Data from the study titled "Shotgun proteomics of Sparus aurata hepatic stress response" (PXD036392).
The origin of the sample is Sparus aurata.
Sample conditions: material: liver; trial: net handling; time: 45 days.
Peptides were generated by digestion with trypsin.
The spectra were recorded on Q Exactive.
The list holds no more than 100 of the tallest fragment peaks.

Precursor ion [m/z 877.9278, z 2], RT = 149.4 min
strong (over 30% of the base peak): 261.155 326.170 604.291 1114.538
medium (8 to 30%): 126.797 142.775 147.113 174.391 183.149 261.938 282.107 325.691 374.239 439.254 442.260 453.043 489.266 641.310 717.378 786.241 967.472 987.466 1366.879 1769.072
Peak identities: 147.113 (y1), 261.155 (y3), 282.107 (b3-H2O), 326.170 (PLD internal), 374.239 (y4), 439.254 (PLDI internal), 489.266 (y5), 604.291 (y6), 641.310 (b6), 717.378 (y7), 967.472 (y9), 1114.538 (y10)
Candidates, best first:
1) DSPLDIFSYLN[Deamidated]DIGGK (high)
Formula: C79H119N17O28
Calculated monoisotopic mass: 1753.8410 Da
Precursor error: +0.0 ppm
Bonds covered: 8 of 15
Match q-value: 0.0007
Stretches of unproven order: D1-I6, S8-Y9